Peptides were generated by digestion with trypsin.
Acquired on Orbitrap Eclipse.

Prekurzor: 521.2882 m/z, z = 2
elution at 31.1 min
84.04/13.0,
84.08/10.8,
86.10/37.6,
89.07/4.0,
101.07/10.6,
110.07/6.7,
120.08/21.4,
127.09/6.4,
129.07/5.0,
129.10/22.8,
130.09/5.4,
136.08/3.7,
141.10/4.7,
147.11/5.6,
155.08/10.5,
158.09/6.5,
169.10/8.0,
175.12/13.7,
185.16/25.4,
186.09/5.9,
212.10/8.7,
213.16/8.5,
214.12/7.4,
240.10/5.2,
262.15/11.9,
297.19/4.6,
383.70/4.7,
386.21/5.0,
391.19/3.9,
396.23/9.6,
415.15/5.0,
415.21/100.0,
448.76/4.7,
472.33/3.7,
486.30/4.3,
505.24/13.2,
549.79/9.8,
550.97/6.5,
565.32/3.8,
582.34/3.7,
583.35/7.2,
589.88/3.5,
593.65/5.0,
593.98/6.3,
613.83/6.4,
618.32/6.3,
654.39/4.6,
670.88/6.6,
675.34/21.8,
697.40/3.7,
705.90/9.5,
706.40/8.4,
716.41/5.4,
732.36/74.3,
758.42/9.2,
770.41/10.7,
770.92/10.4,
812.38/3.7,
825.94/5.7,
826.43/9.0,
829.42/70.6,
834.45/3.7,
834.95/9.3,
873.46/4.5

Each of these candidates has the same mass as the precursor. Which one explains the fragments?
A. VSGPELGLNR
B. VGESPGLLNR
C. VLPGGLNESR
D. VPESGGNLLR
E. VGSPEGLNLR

(C)
The counts of b and y ions that match are 1 for A, 1 for B, 10 for C, 2 for D and 1 for E.

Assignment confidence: 99%
What each peak is: 175.12 y1; 262.15 y2; 391.19 y3; 505.24 y4; 618.32 y5; 675.34 y6; 732.36 y7; 829.42 y8; 415.21 y8^2+; 213.16 b2; 158.09 y1-NH3; 812.38 y8-NH3; 185.16 a2; 127.09 internal PG-CO; 155.08 internal PG; 212.10 internal PGG; 84.04 imm(E-H2O); 86.10 imm(L/I)